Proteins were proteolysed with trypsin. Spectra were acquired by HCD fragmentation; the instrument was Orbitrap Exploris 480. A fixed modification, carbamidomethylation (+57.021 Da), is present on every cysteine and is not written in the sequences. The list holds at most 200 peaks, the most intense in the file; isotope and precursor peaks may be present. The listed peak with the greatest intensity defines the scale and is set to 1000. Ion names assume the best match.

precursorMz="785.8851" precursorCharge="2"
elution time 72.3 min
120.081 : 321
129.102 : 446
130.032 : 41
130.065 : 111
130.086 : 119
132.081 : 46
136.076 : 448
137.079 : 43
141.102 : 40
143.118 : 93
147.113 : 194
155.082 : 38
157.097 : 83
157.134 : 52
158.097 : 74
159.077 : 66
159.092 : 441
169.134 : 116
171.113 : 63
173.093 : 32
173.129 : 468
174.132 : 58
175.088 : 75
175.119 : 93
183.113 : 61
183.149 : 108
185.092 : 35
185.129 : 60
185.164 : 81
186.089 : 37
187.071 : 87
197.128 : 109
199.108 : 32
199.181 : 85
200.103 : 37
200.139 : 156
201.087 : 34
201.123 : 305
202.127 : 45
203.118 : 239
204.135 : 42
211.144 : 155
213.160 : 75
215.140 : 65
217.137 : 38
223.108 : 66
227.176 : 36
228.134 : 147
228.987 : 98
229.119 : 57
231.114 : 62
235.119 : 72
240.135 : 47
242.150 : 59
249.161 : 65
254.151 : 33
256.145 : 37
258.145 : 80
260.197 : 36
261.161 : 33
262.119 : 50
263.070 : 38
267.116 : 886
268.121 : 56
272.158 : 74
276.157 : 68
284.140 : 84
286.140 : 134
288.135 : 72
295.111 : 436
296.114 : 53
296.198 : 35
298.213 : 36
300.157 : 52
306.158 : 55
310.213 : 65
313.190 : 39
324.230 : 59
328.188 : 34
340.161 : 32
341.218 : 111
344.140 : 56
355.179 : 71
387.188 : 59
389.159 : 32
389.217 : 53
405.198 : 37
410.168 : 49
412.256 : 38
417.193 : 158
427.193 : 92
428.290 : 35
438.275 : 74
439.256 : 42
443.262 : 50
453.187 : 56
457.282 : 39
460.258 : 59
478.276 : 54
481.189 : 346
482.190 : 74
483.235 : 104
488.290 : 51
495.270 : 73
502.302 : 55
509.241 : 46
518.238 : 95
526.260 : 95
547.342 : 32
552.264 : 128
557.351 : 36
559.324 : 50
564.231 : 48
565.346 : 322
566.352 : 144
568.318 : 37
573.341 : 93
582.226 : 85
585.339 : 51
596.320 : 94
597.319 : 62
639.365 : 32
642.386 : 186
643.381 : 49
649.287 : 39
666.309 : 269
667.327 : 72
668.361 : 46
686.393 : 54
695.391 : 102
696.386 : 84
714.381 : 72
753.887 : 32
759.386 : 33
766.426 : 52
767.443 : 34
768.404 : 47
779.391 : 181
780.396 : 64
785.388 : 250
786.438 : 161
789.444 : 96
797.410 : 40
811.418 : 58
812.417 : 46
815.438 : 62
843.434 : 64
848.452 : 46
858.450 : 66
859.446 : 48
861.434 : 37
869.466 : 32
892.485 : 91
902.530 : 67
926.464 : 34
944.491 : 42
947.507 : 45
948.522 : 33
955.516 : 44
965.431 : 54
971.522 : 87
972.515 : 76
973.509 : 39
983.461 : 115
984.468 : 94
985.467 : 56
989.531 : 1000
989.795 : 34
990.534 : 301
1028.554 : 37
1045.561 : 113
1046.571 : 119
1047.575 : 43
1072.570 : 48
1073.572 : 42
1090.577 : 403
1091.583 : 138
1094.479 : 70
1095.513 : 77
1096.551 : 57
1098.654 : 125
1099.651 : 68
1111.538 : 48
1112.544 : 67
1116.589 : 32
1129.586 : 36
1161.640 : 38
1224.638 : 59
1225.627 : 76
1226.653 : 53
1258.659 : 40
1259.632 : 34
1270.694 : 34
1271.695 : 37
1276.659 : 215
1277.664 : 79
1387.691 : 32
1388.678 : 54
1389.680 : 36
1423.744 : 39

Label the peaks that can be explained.
y1+ +K = 147.113 | y2+ +E = 276.157 | y3+ +E = 405.198 | y4+ +F = 552.264 | y5+ +N = 666.309 | y6+ +I = 779.391 | y7+ +L = 892.485 | y8+ +P = 989.531 | y8++ = 495.270 | y9+ +T = 1090.577 | y10+ +W = 1276.659 | b2+ +M(ox)F = 295.111 | b3+ +W = 481.189 | y1-H2O+ = 129.102 | y1-NH3+ = 130.086 | y2-H2O+ = 258.145 | y3-H2O+ = 387.188 | y5-NH3+ = 649.287 | y8-H2O+ = 971.522 | y9-H2O+ = 1072.570 | y10-H2O+ = 1258.659 | y10-NH3+ = 1259.632 | b2-CH4SO+ = 231.114 | b3-CH4SO+ = 417.193 | b4-CH4SO+ = 518.238 | b4-H2O+ = 564.231 | a2+ = 267.116 | parent-CH4SO++ = 753.887 | internal-PLI = 324.230 | internal-LIN = 341.218 | internal-LINF = 488.290 | internal-PLINF = 585.339 | internal-PLINFE = 714.381 | immonium F = 120.081 | immonium W = 159.092 | a2+ iso1 = 268.121 | b2+ iso1 = 296.114 | b3+ iso1 = 482.190 | y6+ iso1 = 780.396 | y8+ iso1 = 990.534 | y9-H2O+ iso1 = 1073.572 | y9+ iso1 = 1091.583 | y10+ iso1 = 1277.664

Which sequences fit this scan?
#1 M(ox)FWTPLINFEEK [near certain, 99%]

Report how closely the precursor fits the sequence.
The m/z should be 785.8842 in theory, so the error is +1.2 ppm.

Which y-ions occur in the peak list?
y1, y2, y3, y4, y5, y6, y7, y8, y9 and y10.